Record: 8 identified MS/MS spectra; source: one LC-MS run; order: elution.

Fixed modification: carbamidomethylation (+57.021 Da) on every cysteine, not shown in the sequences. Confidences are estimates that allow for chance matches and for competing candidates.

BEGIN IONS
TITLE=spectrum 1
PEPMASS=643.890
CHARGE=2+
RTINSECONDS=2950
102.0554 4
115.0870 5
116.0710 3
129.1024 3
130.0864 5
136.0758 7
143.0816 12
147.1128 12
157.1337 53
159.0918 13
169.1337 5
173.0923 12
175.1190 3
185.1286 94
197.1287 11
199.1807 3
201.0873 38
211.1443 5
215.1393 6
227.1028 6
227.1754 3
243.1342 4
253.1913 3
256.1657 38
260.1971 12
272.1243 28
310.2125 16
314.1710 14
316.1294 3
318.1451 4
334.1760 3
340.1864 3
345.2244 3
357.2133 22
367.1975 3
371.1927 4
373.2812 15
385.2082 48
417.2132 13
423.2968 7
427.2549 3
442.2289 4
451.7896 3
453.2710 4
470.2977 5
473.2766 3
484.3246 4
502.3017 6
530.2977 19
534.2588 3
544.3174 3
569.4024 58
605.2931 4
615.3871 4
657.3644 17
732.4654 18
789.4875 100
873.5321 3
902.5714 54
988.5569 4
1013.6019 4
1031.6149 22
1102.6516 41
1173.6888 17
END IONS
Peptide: IAAEIGYPVIIK
Confidence in the match: 99%
Formula: C62H103N13O16; Share of listed intensity explained: 87%; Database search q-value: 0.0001; Protein's organism: Synechocystis sp.
Peaks accounted for:
imm(E): 102.0554
internal AA-CO: 115.0870
y1-H2O: 129.1024
y1-NH3: 130.0864
imm(Y): 136.0758
internal AA: 143.0816
y1: 147.1128
a2: 157.1337
internal PV-CO: 169.1337
internal AE-CO: 173.0923
b2: 185.1286
internal PV: 197.1287
internal II-CO: 199.1807
internal AE: 201.0873
internal EI-CO: 215.1393
internal II: 227.1754
internal EI: 243.1342
b3: 256.1657
y2: 260.1971
internal AAE: 272.1243
internal PVI: 310.2125
internal AEI: 314.1710
internal GYP: 318.1451
internal IGY: 334.1760
a4: 357.2133
b4-H2O: 367.1975
internal AEIG: 371.1927
y3: 373.2812
b4: 385.2082
internal GYPV: 417.2132
internal PVII: 423.2968
y8++: 451.7896
internal YPVI: 473.2766
y5: 569.4024
y6: 732.4654
y7: 789.4875
y8: 902.5714
y9-H2O: 1013.6019
y9: 1031.6149
y10: 1102.6516
y11: 1173.6888

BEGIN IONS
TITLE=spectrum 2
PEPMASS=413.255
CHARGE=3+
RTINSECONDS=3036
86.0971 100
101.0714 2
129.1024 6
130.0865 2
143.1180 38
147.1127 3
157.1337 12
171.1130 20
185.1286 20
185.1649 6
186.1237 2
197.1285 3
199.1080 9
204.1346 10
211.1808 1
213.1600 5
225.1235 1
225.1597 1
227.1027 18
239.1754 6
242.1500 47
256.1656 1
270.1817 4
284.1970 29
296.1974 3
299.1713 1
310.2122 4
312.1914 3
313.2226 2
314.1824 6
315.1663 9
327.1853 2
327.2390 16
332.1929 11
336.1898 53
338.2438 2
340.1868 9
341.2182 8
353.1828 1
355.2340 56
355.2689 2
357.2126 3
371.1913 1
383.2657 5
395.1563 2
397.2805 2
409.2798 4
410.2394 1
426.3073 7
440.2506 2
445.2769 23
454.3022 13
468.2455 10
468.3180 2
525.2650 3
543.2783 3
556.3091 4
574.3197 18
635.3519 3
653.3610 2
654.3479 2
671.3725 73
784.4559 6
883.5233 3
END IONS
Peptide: AVALVIPELQGK
Confidence in the match: 99%
Formula: C57H100N14O16; Share of listed intensity explained: 92%; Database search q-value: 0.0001; Protein's organism: Synechocystis sp.
Peaks accounted for:
imm(L/I): 86.0971
imm(Q): 101.0714
y1-H2O: 129.1024
y1-NH3: 130.0865
a2: 143.1180
y1: 147.1127
internal AL-CO: 157.1337
b2: 171.1130
internal AL: 185.1286
internal LV-CO: 185.1649
y2-H2O: 186.1237
internal PE-CO: 199.1080
y2: 204.1346
internal LV: 213.1600
internal PE: 227.1027
b3: 242.1500
internal VAL: 284.1970
internal LQG: 299.1713
internal VIP: 310.2122
y3-H2O: 314.1824
y3-NH3: 315.1663
y6-H2O++: 327.1853
a4: 327.2390
y3: 332.1929
y6++: 336.1898
internal IPE: 340.1868
internal ELQ-H2O: 353.1828
b4: 355.2340
internal ELQ: 371.1913
internal VALV: 383.2657
internal ALVI: 397.2805
a5: 426.3073
y4: 445.2769
b5: 454.3022
internal PELQ: 468.2455
internal PELQG: 525.2650
y5-H2O: 556.3091
y5: 574.3197
y6-H2O: 653.3610
y6-NH3: 654.3479
y6: 671.3725
y7: 784.4559
y8: 883.5233

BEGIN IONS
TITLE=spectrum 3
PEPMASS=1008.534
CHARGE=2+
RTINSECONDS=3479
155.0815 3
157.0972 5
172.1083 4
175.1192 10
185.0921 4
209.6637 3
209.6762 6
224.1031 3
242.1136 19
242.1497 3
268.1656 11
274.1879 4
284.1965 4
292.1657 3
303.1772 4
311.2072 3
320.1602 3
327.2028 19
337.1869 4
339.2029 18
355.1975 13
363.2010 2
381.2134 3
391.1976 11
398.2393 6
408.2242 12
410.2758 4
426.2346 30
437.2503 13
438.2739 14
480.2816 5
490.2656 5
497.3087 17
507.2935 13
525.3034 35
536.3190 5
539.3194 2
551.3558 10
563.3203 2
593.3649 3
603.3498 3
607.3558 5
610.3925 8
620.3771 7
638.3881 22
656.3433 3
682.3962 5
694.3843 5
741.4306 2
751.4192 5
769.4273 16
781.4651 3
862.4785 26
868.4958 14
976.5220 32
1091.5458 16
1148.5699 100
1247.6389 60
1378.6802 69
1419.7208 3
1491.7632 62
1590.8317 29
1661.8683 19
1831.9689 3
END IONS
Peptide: SPGLAVLMVGDNPASAVYVR
Confidence in the match: 99%
Formula: C89H146N24O27S; Share of listed intensity explained: 90%; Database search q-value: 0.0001; Protein's organism: Synechocystis sp.
Peaks accounted for:
internal PG: 155.0815
a2: 157.0972
y1: 175.1192
b2: 185.0921
b3-H2O: 224.1031
b3: 242.1136
internal GLA: 242.1497
internal PGL: 268.1656
y2: 274.1879
internal LAV: 284.1965
a4: 327.2028
b4-H2O: 337.1869
internal PGLA: 339.2029
b4: 355.1975
a5: 398.2393
b5-H2O: 408.2242
b5: 426.2346
y3: 437.2503
internal PGLAV: 438.2739
a6: 497.3087
b6-H2O: 507.2935
b6: 525.3034
y4: 536.3190
internal PGLAVL: 551.3558
y5: 607.3558
a7: 610.3925
b7-H2O: 620.3771
b7: 638.3881
y6: 694.3843
a8: 741.4306
b8-H2O: 751.4192
b8: 769.4273
y8: 862.4785
b9: 868.4958
y9: 976.5220
y10: 1091.5458
y11: 1148.5699
y12: 1247.6389
y13: 1378.6802
y14: 1491.7632
y15: 1590.8317
y16: 1661.8683
y18: 1831.9689

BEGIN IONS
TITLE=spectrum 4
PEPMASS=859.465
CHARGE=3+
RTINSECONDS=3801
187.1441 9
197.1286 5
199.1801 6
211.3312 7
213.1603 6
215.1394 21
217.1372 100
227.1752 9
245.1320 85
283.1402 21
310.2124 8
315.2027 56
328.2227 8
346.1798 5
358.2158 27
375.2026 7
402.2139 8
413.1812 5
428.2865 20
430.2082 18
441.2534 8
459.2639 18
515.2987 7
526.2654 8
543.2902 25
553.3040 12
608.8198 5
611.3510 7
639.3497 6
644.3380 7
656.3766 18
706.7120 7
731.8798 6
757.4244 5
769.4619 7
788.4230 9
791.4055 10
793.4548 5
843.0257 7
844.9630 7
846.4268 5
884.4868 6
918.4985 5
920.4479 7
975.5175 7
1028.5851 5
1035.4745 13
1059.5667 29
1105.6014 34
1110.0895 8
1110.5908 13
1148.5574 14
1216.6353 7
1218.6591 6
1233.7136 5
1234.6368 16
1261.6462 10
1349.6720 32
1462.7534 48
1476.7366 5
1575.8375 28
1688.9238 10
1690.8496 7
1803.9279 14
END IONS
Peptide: MLLTPANFLILDEPTNHLDIPAK
Confidence in the match: 99%
Formula: C118H190N28O34S; Share of listed intensity explained: 79%; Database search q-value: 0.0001; Protein's organism: Synechocystis sp.
Peaks accounted for:
internal LT-CO: 187.1441
internal LT-H2O: 197.1286
internal LL-CO: 199.1801
internal LT: 215.1394
a2: 217.1372
internal LL: 227.1752
b2: 245.1320
internal PAN: 283.1402
internal LLT-H2O: 310.2124
y3: 315.2027
internal LLT: 328.2227
b3: 358.2158
internal NFL: 375.2026
y4: 428.2865
internal PANF: 430.2082
b4-H2O: 441.2534
b4: 459.2639
internal PANFL: 543.2902
y10++: 553.3040
y11-H2O++: 608.8198
internal PANFLI: 656.3766
y13++: 731.8798
y14++: 788.4230
y7: 793.4548
y15++: 844.9630
y16++: 918.4985
y17++: 975.5175
y19++: 1059.5667
y10: 1105.6014
y20++: 1110.0895
y20++ isotope: 1110.5908
y11-H2O: 1216.6353
y11: 1234.6368
y12: 1349.6720
y13: 1462.7534
y14: 1575.8375
y15: 1688.9238

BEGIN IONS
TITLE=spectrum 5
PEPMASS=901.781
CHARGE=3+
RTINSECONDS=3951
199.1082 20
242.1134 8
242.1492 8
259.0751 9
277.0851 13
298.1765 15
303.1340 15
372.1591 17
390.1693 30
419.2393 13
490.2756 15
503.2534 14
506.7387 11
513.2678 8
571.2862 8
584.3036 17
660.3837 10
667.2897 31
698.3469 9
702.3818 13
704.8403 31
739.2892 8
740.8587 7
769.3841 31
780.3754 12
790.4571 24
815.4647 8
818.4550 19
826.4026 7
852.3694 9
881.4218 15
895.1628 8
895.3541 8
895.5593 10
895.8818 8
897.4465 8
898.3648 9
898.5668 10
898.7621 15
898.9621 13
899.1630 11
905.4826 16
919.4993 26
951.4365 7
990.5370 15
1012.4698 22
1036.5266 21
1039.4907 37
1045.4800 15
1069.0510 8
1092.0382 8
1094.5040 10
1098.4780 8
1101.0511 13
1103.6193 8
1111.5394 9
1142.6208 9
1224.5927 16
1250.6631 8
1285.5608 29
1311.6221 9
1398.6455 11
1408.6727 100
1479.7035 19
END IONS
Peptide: EM[Oxidation]LLPPDEDANIVM[Oxidation]LATGTGIAPFR
Confidence in the match: 90%
Formula: C118H191N29O39S2; Share of listed intensity explained: 24%; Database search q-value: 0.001; Protein's organism: Synechocystis sp.
Peaks accounted for:
internal GIA: 242.1492
b2-H2O: 259.0751
b2: 277.0851
b3-H2O: 372.1591
b3: 390.1693
y3: 419.2393
y4: 490.2756
b4: 503.2534
y6: 660.3837
y8: 818.4550
y9: 919.4993
y10: 990.5370
y21-CH4SO++: 1069.0510
y21-H2O++: 1092.0382
y21++: 1101.0511
y11: 1103.6193
y12: 1250.6631

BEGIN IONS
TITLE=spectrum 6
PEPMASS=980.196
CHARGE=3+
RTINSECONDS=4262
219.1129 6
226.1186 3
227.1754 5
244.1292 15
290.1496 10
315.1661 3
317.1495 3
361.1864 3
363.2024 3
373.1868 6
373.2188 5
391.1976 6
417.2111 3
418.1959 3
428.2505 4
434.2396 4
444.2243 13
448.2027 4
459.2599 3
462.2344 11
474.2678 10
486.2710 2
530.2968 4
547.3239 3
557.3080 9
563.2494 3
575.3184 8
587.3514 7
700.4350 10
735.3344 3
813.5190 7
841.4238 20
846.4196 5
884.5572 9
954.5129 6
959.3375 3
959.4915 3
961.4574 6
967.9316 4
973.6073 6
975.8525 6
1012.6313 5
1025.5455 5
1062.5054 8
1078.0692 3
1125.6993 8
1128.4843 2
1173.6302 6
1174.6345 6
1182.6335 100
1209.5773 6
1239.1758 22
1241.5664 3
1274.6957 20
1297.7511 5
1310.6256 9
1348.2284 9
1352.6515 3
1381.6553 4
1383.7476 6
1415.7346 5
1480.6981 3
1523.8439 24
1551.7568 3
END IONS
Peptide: TAAFALPLMDRIDPEGDLQALILTPTR
Confidence in the match: 99%
Formula: C131H216N34O40S; Share of listed intensity explained: 74%; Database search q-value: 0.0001; Protein's organism: Synechocystis sp.
Peaks accounted for:
internal AF: 219.1129
b3-H2O: 226.1186
internal LI: 227.1754
b3: 244.1292
internal AAF: 290.1496
internal AAFA: 361.1864
a4: 363.2024
b4-H2O: 373.1868
y3: 373.2188
b4: 391.1976
a5: 434.2396
b5-H2O: 444.2243
b5: 462.2344
y4: 474.2678
a6: 547.3239
b6-H2O: 557.3080
b6: 575.3184
y5: 587.3514
y6: 700.4350
y7: 813.5190
b16-NH3++: 841.4238
y8: 884.5572
y10: 1125.6993
y21-H2O++: 1173.6302
y21++: 1182.6335
y22++: 1239.1758
y23++: 1274.6957
y12: 1297.7511
y24++: 1348.2284
y25++: 1383.7476
b13: 1415.7346
y14: 1523.8439

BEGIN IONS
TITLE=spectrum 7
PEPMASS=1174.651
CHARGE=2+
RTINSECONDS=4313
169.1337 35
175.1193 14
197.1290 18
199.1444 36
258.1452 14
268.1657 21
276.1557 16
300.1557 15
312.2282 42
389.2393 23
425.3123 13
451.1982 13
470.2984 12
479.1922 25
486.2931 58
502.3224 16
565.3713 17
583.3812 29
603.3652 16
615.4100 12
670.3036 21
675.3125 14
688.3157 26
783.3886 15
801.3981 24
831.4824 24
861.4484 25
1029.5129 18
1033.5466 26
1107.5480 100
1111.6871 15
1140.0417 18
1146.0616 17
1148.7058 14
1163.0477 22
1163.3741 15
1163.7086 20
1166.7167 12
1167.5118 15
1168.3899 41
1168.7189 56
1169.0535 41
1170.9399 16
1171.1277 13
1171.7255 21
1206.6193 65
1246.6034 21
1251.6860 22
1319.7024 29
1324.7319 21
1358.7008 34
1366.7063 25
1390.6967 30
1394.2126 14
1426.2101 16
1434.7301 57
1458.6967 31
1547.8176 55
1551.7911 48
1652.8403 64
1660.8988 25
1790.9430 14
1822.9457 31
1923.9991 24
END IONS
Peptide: VVLLTGITGQDGSYLSELLLEK
Confidence in the match: 99%
Formula: C106H178N24O35; Share of listed intensity explained: 27%; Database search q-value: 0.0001; Protein's organism: Synechocystis sp.
Peaks accounted for:
b2: 199.1444
y2-H2O: 258.1452
y2: 276.1557
b3: 312.2282
y3: 389.2393
b4: 425.3123
y4: 502.3224
b6-H2O: 565.3713
b6: 583.3812
y5: 615.4100
y7: 831.4824
y11: 1251.6860
y12: 1366.7063
y14: 1551.7911
y15: 1652.8403
y17: 1822.9457
y18: 1923.9991

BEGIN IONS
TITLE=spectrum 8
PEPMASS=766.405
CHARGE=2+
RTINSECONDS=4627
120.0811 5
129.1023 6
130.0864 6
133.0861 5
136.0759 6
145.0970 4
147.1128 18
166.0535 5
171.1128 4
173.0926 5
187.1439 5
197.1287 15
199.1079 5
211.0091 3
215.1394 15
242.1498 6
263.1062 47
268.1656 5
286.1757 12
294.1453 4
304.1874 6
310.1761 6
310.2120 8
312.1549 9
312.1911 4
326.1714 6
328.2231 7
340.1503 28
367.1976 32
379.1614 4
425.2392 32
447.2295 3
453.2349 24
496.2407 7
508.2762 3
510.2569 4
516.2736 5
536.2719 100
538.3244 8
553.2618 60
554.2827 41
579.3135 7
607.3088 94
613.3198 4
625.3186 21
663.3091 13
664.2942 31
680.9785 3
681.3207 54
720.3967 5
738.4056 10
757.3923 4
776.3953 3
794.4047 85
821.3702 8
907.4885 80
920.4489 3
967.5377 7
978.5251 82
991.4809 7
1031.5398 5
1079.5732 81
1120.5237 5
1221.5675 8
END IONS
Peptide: [Gln->pyro-Glu]-QDLLTALIQGEGYK
Confidence in the match: 99%
Formula: C69H110N16O23; Share of listed intensity explained: 85%; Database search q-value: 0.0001; Protein's organism: Synechocystis sp.
Peaks accounted for:
y1-H2O: 129.1023
y1-NH3: 130.0864
imm(Y): 136.0759
internal TA-CO: 145.0970
y1: 147.1128
internal TA: 173.0926
internal LT-CO: 187.1439
internal LT-H2O: 197.1287
internal LT: 215.1394
internal IQ: 242.1498
internal LTA-H2O: 268.1656
internal LTA: 286.1757
y2: 310.1761
internal LLT-H2O: 310.2120
a3: 312.1549
internal LLT: 328.2231
b3: 340.1503
y3: 367.1976
a4: 425.2392
b4: 453.2349
y4: 496.2407
b5-H2O: 536.2719
y5: 553.2618
b5: 554.2827
b6-H2O: 607.3088
b6: 625.3186
y6-H2O: 663.3091
y6-NH3: 664.2942
y6: 681.3207
b7-H2O: 720.3967
b7: 738.4056
prec-H2O++: 757.3923
y7-H2O: 776.3953
y7: 794.4047
y8: 907.4885
y9: 978.5251
y10: 1079.5732

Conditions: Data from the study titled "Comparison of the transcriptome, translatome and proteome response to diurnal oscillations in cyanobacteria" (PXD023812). Derived from Synechocystis sp. PCC 6803 substr. GT-I. Enzymatic digestion was performed using trypsin. The instrument was Q Exactive HF, and the fragmentation method was HCD.